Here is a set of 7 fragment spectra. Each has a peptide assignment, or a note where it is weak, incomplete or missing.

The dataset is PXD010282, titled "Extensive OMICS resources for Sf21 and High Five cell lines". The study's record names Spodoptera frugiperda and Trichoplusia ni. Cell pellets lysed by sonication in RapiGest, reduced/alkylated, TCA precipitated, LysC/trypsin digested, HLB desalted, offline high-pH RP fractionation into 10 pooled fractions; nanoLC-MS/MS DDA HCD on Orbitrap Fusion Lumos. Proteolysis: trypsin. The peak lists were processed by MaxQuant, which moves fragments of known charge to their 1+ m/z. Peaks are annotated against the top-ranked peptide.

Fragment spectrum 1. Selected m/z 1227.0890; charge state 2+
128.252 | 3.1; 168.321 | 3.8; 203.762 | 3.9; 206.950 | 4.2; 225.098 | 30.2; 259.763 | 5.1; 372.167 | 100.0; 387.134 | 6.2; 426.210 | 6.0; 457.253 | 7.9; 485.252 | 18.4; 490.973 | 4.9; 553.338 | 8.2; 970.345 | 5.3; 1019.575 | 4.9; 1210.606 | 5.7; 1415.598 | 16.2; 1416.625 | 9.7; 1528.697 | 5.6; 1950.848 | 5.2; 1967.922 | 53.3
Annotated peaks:
- y12, 1415.598
- y13, 1528.697
- y17, 1967.922
- b2, 225.098
- b3, 372.167
- b4, 485.252
- b9-H2O, 1019.575
- a4, 457.253
- internal PVDKL, 553.338
ID: SHFIPVDKLPDYYNDTEEAAK via the M+1 peak
Match probability: 0.90
Explained intensity: 79%
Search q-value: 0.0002
Protein match: 28S ribosomal protein S30, mitochondrial (LOC113503435, A0A7E5WKH0)
Residues: 106-126

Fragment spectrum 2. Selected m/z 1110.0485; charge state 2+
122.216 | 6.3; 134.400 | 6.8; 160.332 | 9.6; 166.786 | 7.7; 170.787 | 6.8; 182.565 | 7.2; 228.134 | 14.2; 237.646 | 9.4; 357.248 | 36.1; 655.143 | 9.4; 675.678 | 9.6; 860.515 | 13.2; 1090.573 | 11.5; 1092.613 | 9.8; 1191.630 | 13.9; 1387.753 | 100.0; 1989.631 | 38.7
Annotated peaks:
- y3, 357.248
- y7, 860.515
- y9, 1090.573
- y10, 1191.630
- y12, 1387.753
- b2, 228.134
ID: NLDDLNM(+15.99)PVTN(+0.98)DVYLQPIK
Match probability: 0.85
Explained intensity: 61%
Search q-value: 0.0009
Protein match: Uncharacterized protein LOC113505954 (LOC113505954, A0A7E5WWU7)
Residues: 310-328

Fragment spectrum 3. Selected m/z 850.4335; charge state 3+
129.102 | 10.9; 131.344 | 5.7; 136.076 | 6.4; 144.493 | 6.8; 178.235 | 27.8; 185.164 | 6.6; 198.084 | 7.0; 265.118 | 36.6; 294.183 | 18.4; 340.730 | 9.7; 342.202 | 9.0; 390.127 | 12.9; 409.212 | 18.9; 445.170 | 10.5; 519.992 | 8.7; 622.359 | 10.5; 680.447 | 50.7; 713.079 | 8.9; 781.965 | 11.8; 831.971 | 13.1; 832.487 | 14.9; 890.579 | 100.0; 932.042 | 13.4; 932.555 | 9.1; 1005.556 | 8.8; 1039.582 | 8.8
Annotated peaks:
- y6, 680.447
- y6++, 340.730
- y8, 890.579
- y15++, 831.971
- y17++, 932.042
- y18++, 1005.556
- b3-H2O, 390.127
- a2, 265.118
- internal PPV, 294.183
- imm. Y, 136.076
ID: EYDMM(+15.99)SLTNVQSDKPIPPVVIR via the M+1 peak
Match probability: 0.55
Runners-up: EYDM(+15.99)MSLTNVQSDKPIPPVVIR via the M+1 peak 0.05
The doubt is over which residue is modified.

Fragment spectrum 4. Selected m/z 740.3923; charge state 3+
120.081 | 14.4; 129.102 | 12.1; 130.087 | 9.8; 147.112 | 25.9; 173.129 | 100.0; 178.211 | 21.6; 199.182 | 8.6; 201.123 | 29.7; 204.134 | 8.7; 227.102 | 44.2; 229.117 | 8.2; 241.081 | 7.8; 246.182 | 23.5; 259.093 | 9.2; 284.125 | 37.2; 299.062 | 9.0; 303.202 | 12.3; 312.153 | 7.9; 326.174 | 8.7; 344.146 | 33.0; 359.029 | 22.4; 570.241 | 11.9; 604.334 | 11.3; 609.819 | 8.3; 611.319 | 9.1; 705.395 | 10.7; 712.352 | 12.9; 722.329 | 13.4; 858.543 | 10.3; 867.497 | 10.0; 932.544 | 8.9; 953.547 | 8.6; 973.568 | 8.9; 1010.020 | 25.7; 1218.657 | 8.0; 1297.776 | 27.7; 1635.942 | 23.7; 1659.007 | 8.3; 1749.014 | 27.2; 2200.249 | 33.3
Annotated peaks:
- y1, 147.112
- y2, 246.182
- y3++, 173.129
- y8, 858.543
- y9, 973.568
- y12, 1297.776
- b2, 201.123
- y1-H2O, 129.102
- y1-NH3, 130.087
- y13-NH3++, 705.395
- b3-H2O, 312.153
- imm. F, 120.081
ID: TVEEFWEPKVDGLETLVVK via the M+1 peak
Match probability: 0.90
Explained intensity: 38%
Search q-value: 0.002
Protein match: Ribonuclease P protein subunit p25-like protein (LOC113504430, A0A7E5WPA4)
Residues: 94-112

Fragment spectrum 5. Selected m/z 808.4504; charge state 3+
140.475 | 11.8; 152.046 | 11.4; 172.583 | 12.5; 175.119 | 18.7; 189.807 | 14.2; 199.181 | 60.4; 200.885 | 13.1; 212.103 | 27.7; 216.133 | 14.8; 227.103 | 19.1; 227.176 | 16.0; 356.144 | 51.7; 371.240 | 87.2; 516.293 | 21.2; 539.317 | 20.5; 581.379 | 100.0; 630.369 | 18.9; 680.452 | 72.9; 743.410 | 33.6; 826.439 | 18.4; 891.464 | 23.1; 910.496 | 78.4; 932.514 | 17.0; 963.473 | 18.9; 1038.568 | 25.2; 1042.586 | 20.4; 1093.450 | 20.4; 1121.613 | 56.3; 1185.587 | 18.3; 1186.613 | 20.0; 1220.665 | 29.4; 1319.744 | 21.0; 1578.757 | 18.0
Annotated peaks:
- y1, 175.119
- y3, 371.240
- y5, 581.379
- y6, 680.452
- y8, 910.496
- y9, 1038.568
- y10, 1185.587
- b2, 227.176
- y11-CH4SO, 1220.665
- a2, 199.181
- internal PSLLQ, 539.317
ID: IIGFAPSLLQVVM(+15.99)QN(+0.98)DVPIPVR
Match probability: 0.85
Explained intensity: 52%
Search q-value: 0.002

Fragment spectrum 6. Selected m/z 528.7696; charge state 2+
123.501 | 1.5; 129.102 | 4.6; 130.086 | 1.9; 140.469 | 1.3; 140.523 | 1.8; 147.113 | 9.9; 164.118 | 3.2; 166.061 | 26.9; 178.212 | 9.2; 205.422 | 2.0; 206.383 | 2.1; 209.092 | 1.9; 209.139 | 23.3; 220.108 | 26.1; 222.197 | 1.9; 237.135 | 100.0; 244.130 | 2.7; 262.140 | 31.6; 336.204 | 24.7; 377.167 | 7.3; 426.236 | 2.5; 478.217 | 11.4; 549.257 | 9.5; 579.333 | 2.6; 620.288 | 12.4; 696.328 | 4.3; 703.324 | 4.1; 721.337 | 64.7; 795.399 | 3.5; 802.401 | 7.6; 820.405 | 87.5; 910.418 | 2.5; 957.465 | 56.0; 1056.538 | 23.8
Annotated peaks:
- y1, 147.113
- y2, 262.140
- y3, 377.167
- y4, 478.217
- y5, 549.257
- y6, 620.288
- y7, 721.337
- y8, 820.405
- y9, 957.465
- b2, 237.135
- b3, 336.204
- b8, 795.399
- b9, 910.418
- y1-H2O, 129.102
- y1-NH3, 130.086
- y2-H2O, 244.130
- y7-H2O, 703.324
- y8-H2O, 802.401
- a2, 209.139
- precursor, 1056.538
ID: VHVTAATDDK
Match probability: 0.99
Explained intensity: 85%
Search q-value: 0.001
Cleavage: one end was not made by the enzyme

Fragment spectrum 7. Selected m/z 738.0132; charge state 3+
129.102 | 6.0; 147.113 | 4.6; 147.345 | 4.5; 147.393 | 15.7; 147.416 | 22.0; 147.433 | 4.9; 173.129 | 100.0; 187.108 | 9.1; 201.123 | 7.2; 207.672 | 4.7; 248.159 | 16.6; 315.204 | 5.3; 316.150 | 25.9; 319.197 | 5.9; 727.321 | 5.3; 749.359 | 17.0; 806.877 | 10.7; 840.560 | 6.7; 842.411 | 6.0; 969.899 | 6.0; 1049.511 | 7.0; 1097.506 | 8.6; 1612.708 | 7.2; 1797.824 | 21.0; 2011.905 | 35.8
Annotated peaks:
- y1, 147.113
- y2, 248.159
- y3, 319.197
- y9, 1097.506
- y13++, 749.359
- y14, 1612.708
- y14++, 806.877
- y16, 1797.824
- y18, 2011.905
- b2, 201.123
- b3, 316.150
- y1-H2O, 129.102
- a2, 173.129
ID: SIDVNAN(+0.98)SANKDEYEEIATK
Match probability: 0.70
Runners-up: SIDVN(+0.98)ANSANKDEYEEIATK 0.15
The doubt is over which residue is modified.
Protein match: C-type lectin domain-containing protein 180-like isoform X1 (LOC113494897, A0A7E5VLP3)
Residues: 173-192